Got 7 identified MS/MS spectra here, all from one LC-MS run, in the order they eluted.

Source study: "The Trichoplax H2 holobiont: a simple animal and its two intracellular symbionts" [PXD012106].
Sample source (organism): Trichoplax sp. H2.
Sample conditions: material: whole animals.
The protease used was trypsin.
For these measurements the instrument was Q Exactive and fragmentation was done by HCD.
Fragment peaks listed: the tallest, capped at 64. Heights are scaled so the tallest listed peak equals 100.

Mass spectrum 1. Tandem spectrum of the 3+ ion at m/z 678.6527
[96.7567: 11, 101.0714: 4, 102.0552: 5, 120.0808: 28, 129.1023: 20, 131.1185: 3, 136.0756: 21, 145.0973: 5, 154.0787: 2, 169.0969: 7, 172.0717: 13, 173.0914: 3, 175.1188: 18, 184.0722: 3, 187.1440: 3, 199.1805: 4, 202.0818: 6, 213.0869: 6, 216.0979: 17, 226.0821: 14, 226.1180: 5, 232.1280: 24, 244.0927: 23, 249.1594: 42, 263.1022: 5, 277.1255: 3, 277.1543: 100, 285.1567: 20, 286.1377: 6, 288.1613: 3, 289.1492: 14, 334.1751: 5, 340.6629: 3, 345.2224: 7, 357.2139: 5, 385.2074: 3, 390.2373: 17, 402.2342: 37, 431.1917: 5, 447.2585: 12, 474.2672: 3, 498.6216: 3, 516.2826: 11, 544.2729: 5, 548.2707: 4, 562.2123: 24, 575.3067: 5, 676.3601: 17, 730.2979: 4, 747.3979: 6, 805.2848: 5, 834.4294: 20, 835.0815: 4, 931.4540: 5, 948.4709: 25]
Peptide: NEPDSFDPAINSATTEAVR
How sure: 99%
Bonds covered: 9 of 18
Assigned peaks:
[96.7567: 11 n/a, 101.0714: 4 n/a, 102.0552: 5 imm E, 120.0808: 28 imm F, 129.1023: 20 n/a, 131.1185: 3 n/a, 136.0756: 21 n/a, 145.0973: 5 n/a, 154.0787: 2 n/a, 169.0969: 7 n/a, 172.0717: 13 n/a, 173.0914: 3 n/a, 175.1188: 18 y1, 184.0722: 3 n/a, 187.1440: 3 n/a, 199.1805: 4 n/a, 202.0818: 6 n/a, 213.0869: 6 n/a, 216.0979: 17 a2, 226.0821: 14 b2-18, 226.1180: 5 n/a, 232.1280: 24 n/a, 244.0927: 23 b2, 249.1594: 42 n/a, 263.1022: 5 n/a, 277.1255: 3 n/a, 277.1543: 100 n/a, 285.1567: 20 n/a, 286.1377: 6 n/a, 288.1613: 3 y5^2, 289.1492: 14 n/a, 334.1751: 5 n/a, 340.6629: 3 n/a, 345.2224: 7 y3, 357.2139: 5 n/a, 385.2074: 3 n/a, 390.2373: 17 n/a, 402.2342: 37 n/a, 431.1917: 5 internal FDPA, 447.2585: 12 n/a, 474.2672: 3 y4, 498.6216: 3 n/a, 516.2826: 11 n/a, 544.2729: 5 n/a, 548.2707: 4 n/a, 562.2123: 24 internal PDSFD, 575.3067: 5 y5, 676.3601: 17 y6, 730.2979: 4 n/a, 747.3979: 6 y7, 805.2848: 5 n/a, 834.4294: 20 y8, 835.0815: 4 n/a, 931.4540: 5 y9-17, 948.4709: 25 y9]

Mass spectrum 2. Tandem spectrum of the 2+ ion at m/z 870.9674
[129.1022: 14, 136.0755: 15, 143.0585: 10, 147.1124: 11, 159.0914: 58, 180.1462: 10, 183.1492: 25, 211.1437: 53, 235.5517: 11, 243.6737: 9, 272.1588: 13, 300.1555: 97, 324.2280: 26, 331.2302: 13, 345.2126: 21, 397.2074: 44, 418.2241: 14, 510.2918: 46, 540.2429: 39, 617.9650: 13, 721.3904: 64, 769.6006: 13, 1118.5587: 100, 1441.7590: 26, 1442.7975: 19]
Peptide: [Acetyl]-SGLPLLPGNSFRDPTK
How sure: 90%
Bonds covered: 6 of 15
Assigned peaks:
[129.1022: 14 y1-18, 136.0755: 15 n/a, 143.0585: 10 n/a, 147.1124: 11 y1, 159.0914: 58 n/a, 180.1462: 10 n/a, 183.1492: 25 internal LP-28, 211.1437: 53 internal LP, 235.5517: 11 n/a, 243.6737: 9 n/a, 272.1588: 13 a3, 300.1555: 97 b3, 324.2280: 26 internal LPL, 331.2302: 13 n/a, 345.2126: 21 y3, 397.2074: 44 b4, 418.2241: 14 n/a, 510.2918: 46 b5, 540.2429: 39 n/a, 617.9650: 13 n/a, 721.3904: 64 y13^2, 769.6006: 13 n/a, 1118.5587: 100 y10, 1441.7590: 26 n/a, 1442.7975: 19 n/a]

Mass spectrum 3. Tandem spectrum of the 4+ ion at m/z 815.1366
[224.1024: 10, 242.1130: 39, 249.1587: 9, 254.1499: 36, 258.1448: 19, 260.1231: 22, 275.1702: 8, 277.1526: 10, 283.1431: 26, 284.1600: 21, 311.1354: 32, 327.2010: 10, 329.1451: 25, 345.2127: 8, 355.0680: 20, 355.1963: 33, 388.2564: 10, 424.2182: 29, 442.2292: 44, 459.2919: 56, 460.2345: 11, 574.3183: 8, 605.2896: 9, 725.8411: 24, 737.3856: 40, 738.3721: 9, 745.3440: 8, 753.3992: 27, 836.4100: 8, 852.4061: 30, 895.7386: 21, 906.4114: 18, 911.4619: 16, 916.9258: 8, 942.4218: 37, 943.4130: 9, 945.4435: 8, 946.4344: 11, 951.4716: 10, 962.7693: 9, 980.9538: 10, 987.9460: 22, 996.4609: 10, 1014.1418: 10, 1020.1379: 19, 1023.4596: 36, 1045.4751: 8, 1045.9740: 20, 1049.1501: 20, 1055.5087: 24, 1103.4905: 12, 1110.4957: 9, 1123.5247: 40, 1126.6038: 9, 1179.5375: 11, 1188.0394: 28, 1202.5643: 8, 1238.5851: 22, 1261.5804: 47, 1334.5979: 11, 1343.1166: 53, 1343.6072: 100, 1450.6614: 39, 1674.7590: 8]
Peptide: ARNENLDELLEEC[Carbamidomethyl]DQLLVSDHQSSDSIK
How sure: 90%
Bonds covered: 7 of 27
Assigned peaks:
[224.1024: 10 n/a, 242.1130: 39 n/a, 249.1587: 9 n/a, 254.1499: 36 n/a, 258.1448: 19 n/a, 260.1231: 22 n/a, 275.1702: 8 n/a, 277.1526: 10 n/a, 283.1431: 26 n/a, 284.1600: 21 n/a, 311.1354: 32 n/a, 327.2010: 10 n/a, 329.1451: 25 n/a, 345.2127: 8 n/a, 355.0680: 20 n/a, 355.1963: 33 n/a, 388.2564: 10 n/a, 424.2182: 29 n/a, 442.2292: 44 n/a, 459.2919: 56 n/a, 460.2345: 11 n/a, 574.3183: 8 n/a, 605.2896: 9 n/a, 725.8411: 24 n/a, 737.3856: 40 n/a, 738.3721: 9 n/a, 745.3440: 8 n/a, 753.3992: 27 n/a, 836.4100: 8 y15^2, 852.4061: 30 n/a, 895.7386: 21 n/a, 906.4114: 18 n/a, 911.4619: 16 n/a, 916.9258: 8 n/a, 942.4218: 37 b8, 943.4130: 9 n/a, 945.4435: 8 n/a, 946.4344: 11 n/a, 951.4716: 10 n/a, 962.7693: 9 n/a, 980.9538: 10 y17^2, 987.9460: 22 n/a, 996.4609: 10 n/a, 1014.1418: 10 n/a, 1020.1379: 19 n/a, 1023.4596: 36 n/a, 1045.4751: 8 y18^2, 1045.9740: 20 y18^2 13C, 1049.1501: 20 n/a, 1055.5087: 24 b9, 1103.4905: 12 y10, 1110.4957: 9 n/a, 1123.5247: 40 n/a, 1126.6038: 9 n/a, 1179.5375: 11 n/a, 1188.0394: 28 n/a, 1202.5643: 8 y11, 1238.5851: 22 b21-18^2, 1261.5804: 47 n/a, 1334.5979: 11 n/a, 1343.1166: 53 n/a, 1343.6072: 100 n/a, 1450.6614: 39 n/a, 1674.7590: 8 n/a]

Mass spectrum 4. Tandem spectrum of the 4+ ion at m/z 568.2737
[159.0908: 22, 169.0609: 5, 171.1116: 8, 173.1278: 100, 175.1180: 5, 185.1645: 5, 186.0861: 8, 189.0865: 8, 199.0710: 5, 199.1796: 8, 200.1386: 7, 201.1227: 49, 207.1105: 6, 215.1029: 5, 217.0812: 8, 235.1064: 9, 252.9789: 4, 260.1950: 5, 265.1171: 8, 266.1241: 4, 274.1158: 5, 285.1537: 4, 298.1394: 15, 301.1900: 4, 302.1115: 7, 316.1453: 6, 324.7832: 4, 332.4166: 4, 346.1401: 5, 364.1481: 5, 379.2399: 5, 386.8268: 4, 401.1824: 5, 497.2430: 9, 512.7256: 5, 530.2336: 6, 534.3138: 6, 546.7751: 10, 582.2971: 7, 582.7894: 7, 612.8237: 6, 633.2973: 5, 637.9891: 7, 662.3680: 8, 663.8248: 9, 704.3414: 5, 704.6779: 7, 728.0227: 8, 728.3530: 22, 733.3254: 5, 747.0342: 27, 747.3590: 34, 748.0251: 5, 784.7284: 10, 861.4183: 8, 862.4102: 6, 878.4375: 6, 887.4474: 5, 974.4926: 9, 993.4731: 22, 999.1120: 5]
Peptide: DTVVDWVEYAVDTDGAHHLK
How sure: 99%
Bonds covered: 11 of 19
Assigned peaks:
[159.0908: 22 imm W, 169.0609: 5 n/a, 171.1116: 8 n/a, 173.1278: 100 n/a, 175.1180: 5 n/a, 185.1645: 5 n/a, 186.0861: 8 n/a, 189.0865: 8 a2, 199.0710: 5 b2-18, 199.1796: 8 n/a, 200.1386: 7 n/a, 201.1227: 49 n/a, 207.1105: 6 n/a, 215.1029: 5 n/a, 217.0812: 8 b2, 235.1064: 9 n/a, 252.9789: 4 n/a, 260.1950: 5 y2, 265.1171: 8 n/a, 266.1241: 4 internal GAH, 274.1158: 5 n/a, 285.1537: 4 n/a, 298.1394: 15 b3-18, 301.1900: 4 n/a, 302.1115: 7 n/a, 316.1453: 6 b3, 324.7832: 4 n/a, 332.4166: 4 n/a, 346.1401: 5 internal EYA-18, 364.1481: 5 internal EYA, 379.2399: 5 n/a, 386.8268: 4 n/a, 401.1824: 5 internal VDW, 497.2430: 9 y9^2, 512.7256: 5 n/a, 530.2336: 6 n/a, 534.3138: 6 y4, 546.7751: 10 y10^2, 582.2971: 7 y11^2, 582.7894: 7 n/a, 612.8237: 6 n/a, 633.2973: 5 n/a, 637.9891: 7 n/a, 662.3680: 8 y6, 663.8248: 9 y12^2, 704.3414: 5 n/a, 704.6779: 7 n/a, 728.0227: 8 n/a, 728.3530: 22 y13^2, 733.3254: 5 n/a, 747.0342: 27 n/a, 747.3590: 34 n/a, 748.0251: 5 n/a, 784.7284: 10 n/a, 861.4183: 8 y8-17, 862.4102: 6 y15-17^2, 878.4375: 6 y8, 887.4474: 5 n/a, 974.4926: 9 n/a, 993.4731: 22 y9, 999.1120: 5 n/a]

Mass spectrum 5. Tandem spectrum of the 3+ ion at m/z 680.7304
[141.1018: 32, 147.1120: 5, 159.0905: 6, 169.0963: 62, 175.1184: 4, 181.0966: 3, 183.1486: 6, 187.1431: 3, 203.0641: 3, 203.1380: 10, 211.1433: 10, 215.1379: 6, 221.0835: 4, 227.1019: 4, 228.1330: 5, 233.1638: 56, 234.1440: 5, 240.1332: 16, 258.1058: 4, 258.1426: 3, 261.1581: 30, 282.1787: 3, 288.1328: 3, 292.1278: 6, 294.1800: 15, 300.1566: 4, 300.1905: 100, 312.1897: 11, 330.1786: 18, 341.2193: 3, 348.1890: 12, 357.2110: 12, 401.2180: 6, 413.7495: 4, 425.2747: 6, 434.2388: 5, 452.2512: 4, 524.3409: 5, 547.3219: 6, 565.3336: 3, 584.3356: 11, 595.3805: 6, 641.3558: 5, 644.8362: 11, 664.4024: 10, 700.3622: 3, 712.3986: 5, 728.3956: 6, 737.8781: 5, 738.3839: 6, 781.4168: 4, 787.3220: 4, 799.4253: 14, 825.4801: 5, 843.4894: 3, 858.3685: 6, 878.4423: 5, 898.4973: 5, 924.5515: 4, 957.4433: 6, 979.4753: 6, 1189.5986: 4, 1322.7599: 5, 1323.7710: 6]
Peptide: LFSAPLTLVASGNIEKVPAL
How sure: 90%
Bonds covered: 5 of 19
Assigned peaks:
[141.1018: 32 n/a, 147.1120: 5 n/a, 159.0905: 6 n/a, 169.0963: 62 n/a, 175.1184: 4 n/a, 181.0966: 3 n/a, 183.1486: 6 n/a, 187.1431: 3 n/a, 203.0641: 3 n/a, 203.1380: 10 y2, 211.1433: 10 n/a, 215.1379: 6 n/a, 221.0835: 4 n/a, 227.1019: 4 n/a, 228.1330: 5 n/a, 233.1638: 56 a2, 234.1440: 5 n/a, 240.1332: 16 internal VAS-18, 258.1058: 4 n/a, 258.1426: 3 internal VAS, 261.1581: 30 b2, 282.1787: 3 y3-18, 288.1328: 3 n/a, 292.1278: 6 n/a, 294.1800: 15 internal PLT-18, 300.1566: 4 n/a, 300.1905: 100 y3, 312.1897: 11 internal PLT, 330.1786: 18 b3-18, 341.2193: 3 n/a, 348.1890: 12 b3, 357.2110: 12 internal EKV, 401.2180: 6 b4-18, 413.7495: 4 n/a, 425.2747: 6 internal PLTL, 434.2388: 5 n/a, 452.2512: 4 n/a, 524.3409: 5 internal PLTLV, 547.3219: 6 n/a, 565.3336: 3 n/a, 584.3356: 11 n/a, 595.3805: 6 internal PLTLVA, 641.3558: 5 n/a, 644.8362: 11 n/a, 664.4024: 10 n/a, 700.3622: 3 n/a, 712.3986: 5 b7-18, 728.3956: 6 n/a, 737.8781: 5 n/a, 738.3839: 6 n/a, 781.4168: 4 n/a, 787.3220: 4 n/a, 799.4253: 14 n/a, 825.4801: 5 b8-18, 843.4894: 3 b8, 858.3685: 6 n/a, 878.4423: 5 n/a, 898.4973: 5 n/a, 924.5515: 4 b9-18, 957.4433: 6 n/a, 979.4753: 6 n/a, 1189.5986: 4 n/a, 1322.7599: 5 n/a, 1323.7710: 6 n/a]

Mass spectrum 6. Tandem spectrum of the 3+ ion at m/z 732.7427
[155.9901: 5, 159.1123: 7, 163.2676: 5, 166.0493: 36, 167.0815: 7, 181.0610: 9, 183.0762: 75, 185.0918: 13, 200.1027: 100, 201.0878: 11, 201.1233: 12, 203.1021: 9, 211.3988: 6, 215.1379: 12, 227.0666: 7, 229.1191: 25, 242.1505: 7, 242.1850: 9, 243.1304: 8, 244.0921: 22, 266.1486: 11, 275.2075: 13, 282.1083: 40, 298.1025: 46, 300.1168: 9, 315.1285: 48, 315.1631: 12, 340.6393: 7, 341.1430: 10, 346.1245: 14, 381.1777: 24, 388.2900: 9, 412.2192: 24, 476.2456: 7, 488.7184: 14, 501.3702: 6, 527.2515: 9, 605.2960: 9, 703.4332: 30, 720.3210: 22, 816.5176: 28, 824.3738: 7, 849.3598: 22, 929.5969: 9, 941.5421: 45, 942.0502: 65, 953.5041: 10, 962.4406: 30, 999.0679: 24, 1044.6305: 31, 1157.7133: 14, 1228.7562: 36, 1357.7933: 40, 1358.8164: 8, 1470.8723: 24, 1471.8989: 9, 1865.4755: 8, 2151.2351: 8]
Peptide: AQDPSVQLEALDILSDILKK
How sure: 99%
Bonds covered: 13 of 19
Assigned peaks:
[155.9901: 5 n/a, 159.1123: 7 n/a, 163.2676: 5 n/a, 166.0493: 36 n/a, 167.0815: 7 internal PS-18, 181.0610: 9 n/a, 183.0762: 75 b2-17, 185.0918: 13 internal PS, 200.1027: 100 b2, 201.0878: 11 internal EA, 201.1233: 12 internal LS, 203.1021: 9 n/a, 211.3988: 6 n/a, 215.1379: 12 n/a, 227.0666: 7 n/a, 229.1191: 25 internal LD, 242.1505: 7 internal QL, 242.1850: 9 internal LK, 243.1304: 8 n/a, 244.0921: 22 internal QD, 266.1486: 11 n/a, 275.2075: 13 y2, 282.1083: 40 internal DPS-18, 298.1025: 46 b3-17, 300.1168: 9 internal DPS, 315.1285: 48 b3, 315.1631: 12 internal SVQ, 340.6393: 7 n/a, 341.1430: 10 internal QDP, 346.1245: 14 n/a, 381.1777: 24 n/a, 388.2900: 9 y3, 412.2192: 24 internal PSVQ, 476.2456: 7 n/a, 488.7184: 14 n/a, 501.3702: 6 y4, 527.2515: 9 n/a, 605.2960: 9 n/a, 703.4332: 30 y6, 720.3210: 22 n/a, 816.5176: 28 y7, 824.3738: 7 n/a, 849.3598: 22 n/a, 929.5969: 9 y8, 941.5421: 45 y17^2, 942.0502: 65 y17^2 13C, 953.5041: 10 n/a, 962.4406: 30 n/a, 999.0679: 24 y18^2, 1044.6305: 31 y9, 1157.7133: 14 y10, 1228.7562: 36 y11, 1357.7933: 40 y12, 1358.8164: 8 n/a, 1470.8723: 24 y13, 1471.8989: 9 n/a, 1865.4755: 8 n/a, 2151.2351: 8 n/a]

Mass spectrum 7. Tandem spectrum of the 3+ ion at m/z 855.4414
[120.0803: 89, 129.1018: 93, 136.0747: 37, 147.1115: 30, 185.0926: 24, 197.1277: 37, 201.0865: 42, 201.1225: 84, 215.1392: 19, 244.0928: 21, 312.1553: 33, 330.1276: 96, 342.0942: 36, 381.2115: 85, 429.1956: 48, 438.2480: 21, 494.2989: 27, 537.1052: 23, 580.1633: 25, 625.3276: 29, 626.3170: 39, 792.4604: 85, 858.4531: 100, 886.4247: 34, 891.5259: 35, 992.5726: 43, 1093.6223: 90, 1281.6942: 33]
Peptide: QLSSNIDQIEDDITTVNALLSFK
How sure: 90%
Bonds covered: 8 of 22
Assigned peaks:
[120.0803: 89 imm F, 129.1018: 93 y1-18, 136.0747: 37 n/a, 147.1115: 30 y1, 185.0926: 24 n/a, 197.1277: 37 internal IT-18, 201.0865: 42 n/a, 201.1225: 84 internal LS, 215.1392: 19 internal IT, 244.0928: 21 internal DQ, 312.1553: 33 b3-17, 330.1276: 96 n/a, 342.0942: 36 n/a, 381.2115: 85 y3, 429.1956: 48 n/a, 438.2480: 21 n/a, 494.2989: 27 y4, 537.1052: 23 n/a, 580.1633: 25 n/a, 625.3276: 29 b6-18, 626.3170: 39 b6-17, 792.4604: 85 y7, 858.4531: 100 n/a, 886.4247: 34 b8, 891.5259: 35 y8, 992.5726: 43 y9, 1093.6223: 90 y10, 1281.6942: 33 n/a]